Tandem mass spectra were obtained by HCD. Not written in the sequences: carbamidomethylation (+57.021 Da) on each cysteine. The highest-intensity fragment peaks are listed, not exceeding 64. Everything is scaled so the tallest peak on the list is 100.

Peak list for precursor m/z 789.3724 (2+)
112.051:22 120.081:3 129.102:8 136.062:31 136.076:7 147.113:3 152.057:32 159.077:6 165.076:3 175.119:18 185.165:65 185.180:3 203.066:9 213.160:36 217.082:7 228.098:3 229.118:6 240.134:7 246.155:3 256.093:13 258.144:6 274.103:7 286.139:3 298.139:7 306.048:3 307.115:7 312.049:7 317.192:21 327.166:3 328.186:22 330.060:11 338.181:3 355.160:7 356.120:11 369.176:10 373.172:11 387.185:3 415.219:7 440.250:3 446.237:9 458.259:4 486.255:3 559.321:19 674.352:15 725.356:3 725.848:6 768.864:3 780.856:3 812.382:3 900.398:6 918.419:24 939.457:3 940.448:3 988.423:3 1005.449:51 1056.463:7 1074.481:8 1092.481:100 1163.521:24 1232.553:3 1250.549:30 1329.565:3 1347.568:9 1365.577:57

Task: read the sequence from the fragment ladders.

In neutral form, the 2+ precursor at m/z 789.3724 has a mass of 1576.730 Da.

y ions in order from the C-terminus, measured from water plus a proton (19.018):
y1 175.119: +156.101 = R
y2 246.155: +71.036 = A
y3 317.192: +71.037 = A
y4 446.237: +129.045 = E
y5 559.321: +113.084 = L/I
y6 674.352: +115.031 = D
y8 918.419: +244.067 = a gap that could be D + E
y9 1005.449: +87.030 = S
y10 1092.481: +87.032 = S
y11 1163.521: +71.040 = A
y12 1250.549: +87.028 = S
y13 1365.577: +115.028 = D
From the final y ion to the whole peptide (MH+): 212.16 = a gap that could be L/I + V

b ladder from the N-terminus, baseline proton = 1.007:
b2 213.160: +212.153 = a gap that could be L/I + V
b3 328.186: +115.026 = D
b4 415.219: +87.033 = S
b5 486.255: +71.036 = A

What the steps support is [212.153]DSASS[244.067]DLEAAR; they leave the rest open. L is written for L/I.

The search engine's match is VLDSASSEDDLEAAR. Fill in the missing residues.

VL accounts for the 212.153 gap (calc. 212.152).
ED accounts for the 244.067 gap (calc. 244.070).
Whole peptide: calculated 1576.722 Da, measured 1576.730.

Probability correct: 0.99
Assignments:
ion	m/z
int SA	159.077
y1	175.119
a2	185.165
int DS	203.066
b2	213.160
int SE	217.082
int LD	229.118
y2	246.155
int DSA-H2O	256.093
int DSA	274.103
y3	317.192
b3	328.186
int LDSA	387.185
b4	415.219
y4	446.237
a5	458.259
b5	486.255
y5	559.321
y6	674.352
precursor-NH3++	780.856
y8-H2O	900.398
y8	918.419
y9-NH3	988.423
y9	1005.449
y10	1092.481
y11	1163.521
y12	1250.549
y13-H2O	1347.568
y13	1365.577